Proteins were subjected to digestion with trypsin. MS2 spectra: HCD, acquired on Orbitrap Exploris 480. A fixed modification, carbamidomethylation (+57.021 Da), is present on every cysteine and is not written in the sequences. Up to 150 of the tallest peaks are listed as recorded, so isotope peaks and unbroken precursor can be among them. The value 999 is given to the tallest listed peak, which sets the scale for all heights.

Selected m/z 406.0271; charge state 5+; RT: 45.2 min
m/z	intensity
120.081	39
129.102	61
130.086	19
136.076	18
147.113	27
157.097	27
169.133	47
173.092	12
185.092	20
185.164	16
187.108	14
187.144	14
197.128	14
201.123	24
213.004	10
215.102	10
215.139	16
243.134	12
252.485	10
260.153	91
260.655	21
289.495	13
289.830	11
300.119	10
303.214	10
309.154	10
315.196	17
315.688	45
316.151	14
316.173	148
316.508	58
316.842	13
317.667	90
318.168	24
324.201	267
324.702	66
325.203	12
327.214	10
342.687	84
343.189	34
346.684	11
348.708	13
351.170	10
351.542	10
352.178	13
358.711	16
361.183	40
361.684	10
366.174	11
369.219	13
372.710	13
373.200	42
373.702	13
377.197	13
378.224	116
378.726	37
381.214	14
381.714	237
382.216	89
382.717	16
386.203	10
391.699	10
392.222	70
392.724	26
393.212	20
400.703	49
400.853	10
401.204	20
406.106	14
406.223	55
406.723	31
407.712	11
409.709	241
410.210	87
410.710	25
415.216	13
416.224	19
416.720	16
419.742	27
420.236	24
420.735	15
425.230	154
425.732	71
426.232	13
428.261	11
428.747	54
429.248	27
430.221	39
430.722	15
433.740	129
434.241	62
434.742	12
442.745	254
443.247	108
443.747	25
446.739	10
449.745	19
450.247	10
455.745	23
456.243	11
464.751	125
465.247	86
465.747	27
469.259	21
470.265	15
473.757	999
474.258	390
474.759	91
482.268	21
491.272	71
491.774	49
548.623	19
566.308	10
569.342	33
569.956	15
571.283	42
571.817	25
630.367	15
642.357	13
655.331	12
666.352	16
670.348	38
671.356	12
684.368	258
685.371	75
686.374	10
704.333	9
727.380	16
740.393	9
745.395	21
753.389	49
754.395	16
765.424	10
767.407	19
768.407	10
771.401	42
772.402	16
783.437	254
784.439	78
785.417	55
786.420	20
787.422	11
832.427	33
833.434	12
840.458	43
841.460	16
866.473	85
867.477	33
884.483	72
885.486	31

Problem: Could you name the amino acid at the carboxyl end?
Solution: That is lysine (K).

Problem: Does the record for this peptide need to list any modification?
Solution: The answer is no.

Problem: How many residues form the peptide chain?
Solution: The peptide has 18 residues.

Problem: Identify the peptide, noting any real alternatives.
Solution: IGRIEDVTPVPSDSTRRK [very high, 99%]

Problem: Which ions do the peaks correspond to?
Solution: 129.10 = y1-H2O | 130.09 = y1-NH3 | 147.11 = y1 | 157.10 = internal PS-CO | 169.13 = internal PV-CO | 185.09 = internal PS | 187.11 = internal DV-CO | 197.13 = internal PV | 201.12 = internal VT | 215.10 = internal DV | 215.14 = internal IE-CO | 243.13 = internal IE | 300.12 = internal PSD | 303.21 = y2 | 315.20 = y5-H2O++ | 315.69 = y5-NH3++ | 316.15 = internal DVT | 316.17 = y8+++ | 316.51 = y8+++ isotope | 316.84 = y8+++ 2nd isotope | 324.20 = y5++ | 324.70 = y5++ isotope | 325.20 = y5++ 2nd isotope | 327.21 = b3 | 342.69 = b6++ | 343.19 = b6++ isotope | 372.71 = y6-H2O++ | 373.20 = y6-NH3++ | 373.70 = y6-NH3++ isotope | 381.21 = internal PVPS | 381.71 = y6++ | 382.22 = y6++ isotope | 382.72 = y6++ 2nd isotope | 392.22 = b7++ | 392.72 = b7++ isotope | 416.22 = y7-H2O++ | 416.72 = y7-NH3++ | 425.23 = y7++ | 425.73 = y7++ isotope | 426.23 = y7++ 2nd isotope | 433.74 = b8-H2O++ | 434.24 = b8-H2O++ isotope | 434.74 = b8-H2O++ 2nd isotope | 442.75 = b8++ | 443.25 = b8++ isotope | 443.75 = b8++ 2nd isotope | 464.75 = y8-H2O++ | 465.25 = y8-NH3++ | 465.75 = y8-NH3++ isotope | 473.76 = y8++ | 474.26 = y8++ isotope | 474.76 = y8++ 2nd isotope | 482.27 = b9-H2O++ | 491.27 = b9++ | 491.77 = b9++ isotope | 569.34 = b5 | 571.82 = y10++ | 630.37 = y5-NH3 | 666.35 = b6-H2O | 684.37 = b6 | 685.37 = b6 isotope | 686.37 = b6 2nd isotope | 745.40 = y6-NH3 | 765.42 = b7-H2O | 783.44 = b7 | 784.44 = b7 isotope | 832.43 = y7-NH3 | 833.43 = y7-NH3 isotope | 866.47 = b8-H2O | 867.48 = b8-H2O isotope | 884.48 = b8 | 885.49 = b8 isotope

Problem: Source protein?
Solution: 40S ribosomal protein S14 (LOC113500782, A0A7E5WBC0), residues 126 to 143.